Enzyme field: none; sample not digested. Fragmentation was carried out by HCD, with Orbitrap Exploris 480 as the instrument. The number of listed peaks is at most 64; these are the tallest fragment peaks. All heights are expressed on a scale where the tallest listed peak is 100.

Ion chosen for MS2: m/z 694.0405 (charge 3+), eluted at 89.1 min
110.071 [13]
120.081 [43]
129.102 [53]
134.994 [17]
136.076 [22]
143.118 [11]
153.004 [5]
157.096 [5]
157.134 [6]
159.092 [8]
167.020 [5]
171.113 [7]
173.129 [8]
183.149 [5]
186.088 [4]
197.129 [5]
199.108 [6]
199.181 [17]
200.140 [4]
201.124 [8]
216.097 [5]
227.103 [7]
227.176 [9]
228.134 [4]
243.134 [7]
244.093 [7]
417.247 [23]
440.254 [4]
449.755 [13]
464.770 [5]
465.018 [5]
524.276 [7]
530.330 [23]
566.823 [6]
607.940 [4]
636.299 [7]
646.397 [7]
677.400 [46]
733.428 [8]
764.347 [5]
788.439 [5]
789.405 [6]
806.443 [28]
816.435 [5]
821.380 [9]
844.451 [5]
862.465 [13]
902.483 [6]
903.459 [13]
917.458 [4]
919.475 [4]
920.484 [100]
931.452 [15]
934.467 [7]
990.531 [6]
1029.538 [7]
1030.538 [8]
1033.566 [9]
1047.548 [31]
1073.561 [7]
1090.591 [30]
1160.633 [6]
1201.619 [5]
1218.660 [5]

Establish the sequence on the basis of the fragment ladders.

At charge 3+, a precursor m/z of 694.0405 gives a neutral mass of 2079.100 Da.

With water plus a proton (19.018) as the starting point, the y ladder from the C-terminus reads:
y? 417.247: +398.229 = an unresolved gap
y? 530.330: +113.083 = L/I
y? 677.400: +147.070 = F
y? 806.443: +129.043 = E
y? 920.484: +114.041 = N
y? 1033.566: +113.082 = L/I
y? 1090.591: +57.025 = G
y? 1218.660: +128.069 = Q
Gap between the last y ion and the whole peptide (MH+): 861.45 = an unresolved gap

b ladder from the N-terminus, baseline proton = 1.007:
b2 227.176: +226.169 = maybe L/I + L/I
b? 646.397: +419.221 = an unresolved gap
b? 733.428: +87.031 = S
b? 862.465: +129.037 = E
b? 990.531: +128.066 = Q
b? 1047.548: +57.017 = G
b? 1160.633: +113.085 = L/I

Together the steps give (226.169 Da)(419.221 Da)SEQGLNEFL(398.229 Da), with each open stretch written as its mass. Each L may be isoleucine.

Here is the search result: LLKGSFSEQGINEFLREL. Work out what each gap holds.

226.169: LL, 226.168 by calculation
419.221: KGSF, 419.217 by calculation
398.229: REL, 398.228 by calculation
Peptide mass: 2079.100 Da (calculated).

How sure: very strong, 99%
Explained peaks:
y3: 417.247
y4: 530.330
y5: 677.400
y6: 806.443
y7: 920.484
y8: 1033.566
y9: 1090.591
y10: 1218.660
b2: 227.176
b6: 646.397
b7: 733.428
b8: 862.465
b9: 990.531
b10: 1047.548
b10^2: 524.276
b11: 1160.633
y2-H2O: 243.134
y7-H2O: 902.483
y7-NH3: 903.459
y9-NH3: 1073.561
y10-NH3: 1201.619
b8-H2O: 844.451
b10-H2O: 1029.538
a2: 199.181
int GI-CO: 143.118
int GI: 171.113
int QG: 186.088
int IN-CO: 200.140
int NE-CO: 216.097
int IN: 228.134
int NE: 244.093
imm. F: 120.081
b10-H2O iso1: 1030.538